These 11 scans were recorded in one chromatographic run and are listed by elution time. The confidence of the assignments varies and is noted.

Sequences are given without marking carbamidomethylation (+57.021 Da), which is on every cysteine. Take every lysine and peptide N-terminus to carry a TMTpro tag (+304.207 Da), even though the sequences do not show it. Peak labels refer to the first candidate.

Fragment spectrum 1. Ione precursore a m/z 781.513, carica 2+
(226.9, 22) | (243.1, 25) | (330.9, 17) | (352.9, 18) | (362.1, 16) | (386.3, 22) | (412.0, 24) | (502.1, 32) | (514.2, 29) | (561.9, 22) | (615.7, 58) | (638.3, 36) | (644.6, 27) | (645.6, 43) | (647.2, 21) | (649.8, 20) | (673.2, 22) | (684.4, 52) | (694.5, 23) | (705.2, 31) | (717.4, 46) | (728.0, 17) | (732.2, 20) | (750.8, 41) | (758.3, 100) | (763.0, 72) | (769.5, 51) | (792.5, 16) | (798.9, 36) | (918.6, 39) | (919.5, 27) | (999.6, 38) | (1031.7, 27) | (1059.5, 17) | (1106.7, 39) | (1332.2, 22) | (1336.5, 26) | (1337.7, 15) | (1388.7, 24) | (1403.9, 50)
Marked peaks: -
Top candidate: unknown

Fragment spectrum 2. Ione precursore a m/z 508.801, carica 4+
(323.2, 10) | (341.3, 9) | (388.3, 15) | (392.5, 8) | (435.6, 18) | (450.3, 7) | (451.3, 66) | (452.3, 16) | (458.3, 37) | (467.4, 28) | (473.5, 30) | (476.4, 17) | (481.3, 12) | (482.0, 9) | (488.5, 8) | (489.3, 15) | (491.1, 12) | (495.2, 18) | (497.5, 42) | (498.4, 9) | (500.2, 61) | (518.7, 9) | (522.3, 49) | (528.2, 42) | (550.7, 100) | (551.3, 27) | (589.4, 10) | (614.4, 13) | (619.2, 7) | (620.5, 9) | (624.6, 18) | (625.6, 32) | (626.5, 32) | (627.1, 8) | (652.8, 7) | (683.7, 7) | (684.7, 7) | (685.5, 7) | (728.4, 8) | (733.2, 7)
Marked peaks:
451.3 y1
528.2 b8+++
614.4 y2
589.4 b2
728.4 y3
652.8 b6++
Top candidate: FHKPGENYK, likely, 80% / something unlisted, unlikely, 20%

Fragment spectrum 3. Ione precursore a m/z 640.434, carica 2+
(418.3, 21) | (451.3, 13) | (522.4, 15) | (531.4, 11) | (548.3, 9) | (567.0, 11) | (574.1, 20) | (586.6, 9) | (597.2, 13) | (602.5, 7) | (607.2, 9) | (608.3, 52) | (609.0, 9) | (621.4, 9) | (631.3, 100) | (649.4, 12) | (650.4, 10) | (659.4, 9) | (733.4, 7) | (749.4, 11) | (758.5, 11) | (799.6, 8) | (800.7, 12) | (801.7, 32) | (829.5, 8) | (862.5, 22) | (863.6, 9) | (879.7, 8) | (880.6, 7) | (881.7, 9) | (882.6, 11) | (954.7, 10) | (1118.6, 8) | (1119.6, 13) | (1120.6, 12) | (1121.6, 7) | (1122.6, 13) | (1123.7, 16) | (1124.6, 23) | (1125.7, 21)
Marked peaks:
631.3 precursor-H2O++
862.5 y6
418.3 b1
522.4 y2
451.3 y1
758.5 b5
749.4 y5
531.4 b2
621.4 y3
659.4 b4
863.6 y6 isotope
829.5 b6
Top candidate: ILGAVAK, likely, 65% / something unlisted, unlikely, 35%

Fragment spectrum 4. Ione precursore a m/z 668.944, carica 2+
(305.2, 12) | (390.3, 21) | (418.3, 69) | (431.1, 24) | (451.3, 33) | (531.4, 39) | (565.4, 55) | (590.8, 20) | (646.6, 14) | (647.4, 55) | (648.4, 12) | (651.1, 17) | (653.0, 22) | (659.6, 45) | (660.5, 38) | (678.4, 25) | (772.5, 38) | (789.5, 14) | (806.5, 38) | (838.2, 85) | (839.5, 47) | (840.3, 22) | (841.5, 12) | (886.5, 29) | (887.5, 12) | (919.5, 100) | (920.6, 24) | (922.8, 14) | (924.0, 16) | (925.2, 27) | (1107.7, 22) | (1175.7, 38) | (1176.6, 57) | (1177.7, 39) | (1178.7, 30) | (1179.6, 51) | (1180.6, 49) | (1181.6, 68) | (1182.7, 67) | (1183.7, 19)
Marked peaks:
919.5 y6
418.3 b1
531.4 b2
806.5 y5
451.3 y1
886.5 b6
678.4 y3
920.6 y6 isotope
390.3 a1
789.5 y5-NH3
887.5 b6 isotope
Top candidate: LLGAVQK, possible, 45% / something unlisted, possible, 55%

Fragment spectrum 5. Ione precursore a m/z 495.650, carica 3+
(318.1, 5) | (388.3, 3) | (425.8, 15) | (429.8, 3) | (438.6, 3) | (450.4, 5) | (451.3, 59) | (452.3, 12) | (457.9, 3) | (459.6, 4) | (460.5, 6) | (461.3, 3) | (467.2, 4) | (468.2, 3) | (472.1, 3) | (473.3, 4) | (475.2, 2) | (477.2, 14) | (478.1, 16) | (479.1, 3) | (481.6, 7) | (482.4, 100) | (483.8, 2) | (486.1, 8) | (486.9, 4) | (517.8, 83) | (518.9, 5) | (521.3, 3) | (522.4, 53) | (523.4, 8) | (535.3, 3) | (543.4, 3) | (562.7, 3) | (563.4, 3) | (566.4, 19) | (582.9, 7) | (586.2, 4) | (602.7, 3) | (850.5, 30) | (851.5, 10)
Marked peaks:
482.4 b6++
517.8 b7++ or y7++
451.3 y1
522.4 y2
850.5 b5
425.8 b5++ or y5++
851.5 b5 isotope
523.4 y2 isotope
Top candidate: M[Oxidation]LALTLAK, possible, 55% / something unlisted, possible, 45%

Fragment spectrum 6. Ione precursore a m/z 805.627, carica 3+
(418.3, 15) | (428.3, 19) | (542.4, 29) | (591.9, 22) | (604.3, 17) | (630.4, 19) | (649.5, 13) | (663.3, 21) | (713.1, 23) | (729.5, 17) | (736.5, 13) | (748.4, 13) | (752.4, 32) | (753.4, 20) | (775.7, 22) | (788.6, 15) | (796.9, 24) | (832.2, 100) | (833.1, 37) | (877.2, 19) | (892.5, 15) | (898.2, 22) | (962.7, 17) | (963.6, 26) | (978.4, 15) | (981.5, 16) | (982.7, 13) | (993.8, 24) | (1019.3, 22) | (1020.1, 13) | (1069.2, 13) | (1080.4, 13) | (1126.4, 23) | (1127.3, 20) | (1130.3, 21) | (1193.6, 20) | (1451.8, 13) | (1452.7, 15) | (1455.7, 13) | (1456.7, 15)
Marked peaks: -
Top candidate: no peptide assigned

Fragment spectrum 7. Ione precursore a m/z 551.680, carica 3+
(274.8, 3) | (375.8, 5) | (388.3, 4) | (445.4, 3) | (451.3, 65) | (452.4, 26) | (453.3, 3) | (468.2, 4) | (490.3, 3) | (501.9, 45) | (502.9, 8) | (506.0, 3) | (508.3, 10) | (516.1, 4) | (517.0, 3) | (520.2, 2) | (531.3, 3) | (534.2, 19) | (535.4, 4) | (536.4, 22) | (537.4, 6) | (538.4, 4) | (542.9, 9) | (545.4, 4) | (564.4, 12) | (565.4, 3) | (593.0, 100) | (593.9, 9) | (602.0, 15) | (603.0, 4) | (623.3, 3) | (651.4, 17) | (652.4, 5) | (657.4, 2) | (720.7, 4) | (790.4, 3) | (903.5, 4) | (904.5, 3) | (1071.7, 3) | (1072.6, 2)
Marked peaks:
593.0 b8-H2O++
451.3 y1
501.9 b6++
536.4 b7-H2O++
651.4 y3
602.0 b8++
564.4 y2
652.4 y3 isotope
375.8 y4++
903.5 b5
904.5 b5 isotope
1071.7 b7-H2O
790.4 b4
565.4 y2 isotope
1072.6 b7-H2O isotope
Top candidate: LEGWLVSIK, probable, 95%

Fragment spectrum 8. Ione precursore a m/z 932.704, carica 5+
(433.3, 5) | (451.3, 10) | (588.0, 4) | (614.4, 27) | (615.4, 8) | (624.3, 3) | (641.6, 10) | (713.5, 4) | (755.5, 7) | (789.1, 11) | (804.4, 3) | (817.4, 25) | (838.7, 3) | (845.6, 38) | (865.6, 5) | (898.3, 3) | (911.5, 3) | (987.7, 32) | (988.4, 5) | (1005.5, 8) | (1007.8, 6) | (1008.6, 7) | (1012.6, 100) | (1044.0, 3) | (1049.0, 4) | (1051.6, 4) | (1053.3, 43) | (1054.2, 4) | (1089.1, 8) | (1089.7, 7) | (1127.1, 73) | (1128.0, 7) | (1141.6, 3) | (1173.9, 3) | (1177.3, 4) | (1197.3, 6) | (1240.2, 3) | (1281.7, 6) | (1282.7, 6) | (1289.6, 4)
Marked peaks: -
Top candidate: no reliable match

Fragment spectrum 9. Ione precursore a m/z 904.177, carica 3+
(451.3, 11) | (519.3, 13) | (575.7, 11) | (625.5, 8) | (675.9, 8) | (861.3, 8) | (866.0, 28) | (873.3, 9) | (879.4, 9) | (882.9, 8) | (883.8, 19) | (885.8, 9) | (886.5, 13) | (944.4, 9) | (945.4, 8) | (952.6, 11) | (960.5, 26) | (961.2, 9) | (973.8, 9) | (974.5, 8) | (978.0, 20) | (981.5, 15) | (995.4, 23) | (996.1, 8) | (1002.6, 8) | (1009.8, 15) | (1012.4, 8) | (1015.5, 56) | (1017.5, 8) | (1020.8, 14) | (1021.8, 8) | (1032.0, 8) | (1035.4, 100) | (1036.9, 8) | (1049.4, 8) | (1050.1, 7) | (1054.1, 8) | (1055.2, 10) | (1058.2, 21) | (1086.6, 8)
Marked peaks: -
Top candidate: none found

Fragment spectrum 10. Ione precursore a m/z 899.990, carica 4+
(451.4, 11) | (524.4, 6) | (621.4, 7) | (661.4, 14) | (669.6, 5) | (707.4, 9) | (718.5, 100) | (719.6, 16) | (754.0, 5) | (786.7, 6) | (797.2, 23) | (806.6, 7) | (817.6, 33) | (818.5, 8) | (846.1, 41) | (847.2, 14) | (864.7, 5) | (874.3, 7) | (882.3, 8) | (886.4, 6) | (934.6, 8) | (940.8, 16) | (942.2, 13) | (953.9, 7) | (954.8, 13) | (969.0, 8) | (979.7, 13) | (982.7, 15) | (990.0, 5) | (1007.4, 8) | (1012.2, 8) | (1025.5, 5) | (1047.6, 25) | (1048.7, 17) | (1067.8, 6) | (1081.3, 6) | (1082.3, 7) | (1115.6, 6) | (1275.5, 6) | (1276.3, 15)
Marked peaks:
718.5 y11++
846.1 b13++
817.6 y13++
1047.6 y7
1048.7 y7 isotope
982.7 b15++
451.4 y1
707.4 b4
934.6 b6
953.9 y15++
621.4 y9++
806.6 b5
1067.8 y17++
Top candidate: FLAAVQLPDGFNLLCPTPPPPPDTGPEK, probable, 90%

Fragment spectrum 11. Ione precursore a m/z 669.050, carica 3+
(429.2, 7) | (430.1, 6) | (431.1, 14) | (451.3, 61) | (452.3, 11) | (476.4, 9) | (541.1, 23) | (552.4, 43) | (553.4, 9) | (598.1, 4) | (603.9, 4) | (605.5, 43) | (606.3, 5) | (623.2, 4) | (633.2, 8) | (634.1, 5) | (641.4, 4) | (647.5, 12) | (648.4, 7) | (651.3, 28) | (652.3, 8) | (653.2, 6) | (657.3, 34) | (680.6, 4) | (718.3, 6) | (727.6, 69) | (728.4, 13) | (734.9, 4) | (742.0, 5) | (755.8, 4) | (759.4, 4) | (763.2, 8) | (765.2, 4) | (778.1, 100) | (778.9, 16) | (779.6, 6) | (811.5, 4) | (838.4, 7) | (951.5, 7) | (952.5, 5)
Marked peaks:
778.1 b10++
727.6 b9++
451.3 y1
605.5 b7++
552.4 y2
541.1 b6++
647.5 y3-H2O
452.3 y1 isotope
476.4 b5++
553.4 y2 isotope
838.4 b4
951.5 b5
952.5 b5 isotope
Top candidate: AYWLLEEMLTK, likely, 80% / something unlisted, unlikely, 20%

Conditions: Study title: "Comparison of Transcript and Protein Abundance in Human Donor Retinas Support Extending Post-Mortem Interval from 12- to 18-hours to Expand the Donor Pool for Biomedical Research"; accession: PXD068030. Sample species: Homo sapiens. Conditions of this sample: material: retina (macular punch inferior to fovea); mixed in multiplex: post-mortem interval 12 h and 18 h, 7 donors; fraction: high pH fraction 35% acetonitrile. Digested with trypsin. MS2 spectra: CID, acquired on Orbitrap Eclipse. Fragment m/z values are accurate only to about 0.5.